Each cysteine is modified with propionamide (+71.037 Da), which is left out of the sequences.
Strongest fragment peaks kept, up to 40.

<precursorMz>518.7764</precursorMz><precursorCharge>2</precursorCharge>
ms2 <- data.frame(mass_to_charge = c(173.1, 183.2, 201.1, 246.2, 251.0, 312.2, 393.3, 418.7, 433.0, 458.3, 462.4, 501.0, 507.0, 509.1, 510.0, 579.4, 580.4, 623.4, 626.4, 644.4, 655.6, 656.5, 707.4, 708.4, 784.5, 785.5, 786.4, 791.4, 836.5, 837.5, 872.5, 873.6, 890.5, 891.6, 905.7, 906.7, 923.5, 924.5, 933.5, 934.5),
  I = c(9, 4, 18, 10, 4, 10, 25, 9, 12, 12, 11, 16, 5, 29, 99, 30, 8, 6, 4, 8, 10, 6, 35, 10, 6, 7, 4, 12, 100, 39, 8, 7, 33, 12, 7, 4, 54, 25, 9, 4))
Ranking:
  LSEQWFVK 99%
Elemental formula: C50H73N11O13
Bond coverage: 7 of 7
Measured neutral mass: 1035.538 Da
Ions assigned:
m/z 246.2: y2
m/z 393.3: y3
m/z 579.4: y4
m/z 707.4: y5
m/z 836.5: y6
m/z 418.7: y6^2
m/z 923.5: y7
m/z 462.4: y7^2
m/z 201.1: b2
m/z 458.3: b4
m/z 644.4: b5
m/z 791.4: b6
m/z 890.5: b7
m/z 183.2: b2-H2O
m/z 312.2: b3-H2O
m/z 626.4: b5-H2O
m/z 872.5: b7-H2O
m/z 173.1: a2
m/z 510.0: parent-H2O^2
m/z 580.4: y4+i
m/z 708.4: y5+i
m/z 837.5: y6+i
m/z 891.6: b7+i
m/z 924.5: y7+i

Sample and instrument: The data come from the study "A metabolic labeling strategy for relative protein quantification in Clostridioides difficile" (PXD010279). The sample was taken from Clostridioides difficile 630. The sample: strain: 630Δerm; material: cells; extract: cytosolic protein fraction; medium: brain heart infusion (BHI) complex medium; time: late exponential phase; internal standard: 15N-labelled cells grown on 15N-CDCM. The protease here was trypsin. How were the spectra acquired? On LTQ Orbitrap Velos, using CID. Low-resolution MS/MS; allow 0.5 m/z on fragment masses.